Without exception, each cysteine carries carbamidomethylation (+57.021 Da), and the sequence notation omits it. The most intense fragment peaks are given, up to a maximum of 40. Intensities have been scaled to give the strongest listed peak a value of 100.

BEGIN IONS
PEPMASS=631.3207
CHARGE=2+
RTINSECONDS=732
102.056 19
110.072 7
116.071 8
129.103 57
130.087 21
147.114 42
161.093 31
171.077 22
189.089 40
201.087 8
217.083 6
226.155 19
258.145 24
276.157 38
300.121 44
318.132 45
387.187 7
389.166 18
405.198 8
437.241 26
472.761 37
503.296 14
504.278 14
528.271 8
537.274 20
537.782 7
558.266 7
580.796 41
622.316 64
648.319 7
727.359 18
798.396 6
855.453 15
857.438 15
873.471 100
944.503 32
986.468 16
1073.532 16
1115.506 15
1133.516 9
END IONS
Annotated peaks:
| m/z | ion |
|---|---|
| 873.471 | y7 |
| 622.316 | p-H2O^2 |
| 129.103 | y1-H2O |
| 318.132 | b3 |
| 300.121 | b3-H2O |
| 147.114 | y1 |
| 580.796 | y10^2 |
| 189.089 | b2 |
| 276.157 | y2 |
| 472.761 | y8^2 |
| 944.503 | y8 |
| 161.093 | a2 |
| 437.241 | y7^2 |
| 258.145 | y2-H2O |
| 171.077 | b2-H2O |
| 130.087 | y1-NH3 |
| 537.274 | y9^2 |
| 226.155 | PK internal |
| 102.056 | Imm-E |
| 389.166 | b4 |
| 727.359 | PKKDEE internal |
| 1073.532 | y9 |
| 986.468 | b9 |
| 1115.506 | b10 |
| 855.453 | y7-H2O |
| 857.438 | b8 |
| 405.198 | y3 |
| 528.271 | y9-H2O^2 |
| 201.087 | EA internal |
| 387.187 | y3-H2O |
| 648.319 | y5 |
| 558.266 | b10^2 |
| 217.083 | SE internal |
Candidate: TSEAPKKDEEK
Match probability: 99%
Mods: none
Precursor mass error: +5.6 ppm
Bond coverage: 8 of 10
Taxon: Homo sapiens
Neutral mass: 1260.627 Da
Order not fixed by the main ion series: P5-K6, K7-D8

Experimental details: The sample comes from Homo sapiens. Experimental condition: material: cell line; strain: TYKNU. The proteins underwent trypsin digestion. Fragmented by HCD.